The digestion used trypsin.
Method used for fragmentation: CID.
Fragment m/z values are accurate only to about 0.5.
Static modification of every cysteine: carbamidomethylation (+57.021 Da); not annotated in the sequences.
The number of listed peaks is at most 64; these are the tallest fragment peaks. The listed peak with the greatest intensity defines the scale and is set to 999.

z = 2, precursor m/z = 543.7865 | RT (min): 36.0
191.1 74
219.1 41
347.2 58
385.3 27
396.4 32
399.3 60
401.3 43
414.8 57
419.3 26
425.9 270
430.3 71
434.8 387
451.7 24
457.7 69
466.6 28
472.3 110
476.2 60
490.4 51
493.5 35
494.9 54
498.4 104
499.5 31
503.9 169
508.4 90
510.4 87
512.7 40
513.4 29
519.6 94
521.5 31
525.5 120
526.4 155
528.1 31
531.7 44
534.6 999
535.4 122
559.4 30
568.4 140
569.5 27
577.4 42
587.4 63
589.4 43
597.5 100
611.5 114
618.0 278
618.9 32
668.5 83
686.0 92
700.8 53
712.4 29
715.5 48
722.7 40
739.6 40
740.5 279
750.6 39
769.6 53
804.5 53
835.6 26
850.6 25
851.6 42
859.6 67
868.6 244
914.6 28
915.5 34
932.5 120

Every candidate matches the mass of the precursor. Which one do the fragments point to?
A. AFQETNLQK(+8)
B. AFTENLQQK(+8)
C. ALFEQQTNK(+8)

Candidate A, AFQETNLQK(+8). Per candidate, the matched b and y ions number 13 for A, 6 for B and 5 for C.

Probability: 0.99
Explained peaks:
- y3+, 396.4
- y4+, 510.4
- y5+, 611.5
- y6+, 740.5
- y7+, 868.6
- y7++, 434.8
- y8++, 508.4
- b3+, 347.2
- b5+, 577.4
- b7+, 804.5
- b8+, 932.5
- y7-H2O+, 850.6
- y7-NH3+, 851.6
- y7-H2O++, 425.9
- b5-H2O+, 559.4
- b8-H2O+, 914.6
- b8-NH3+, 915.5
- precursor-H2O++, 534.6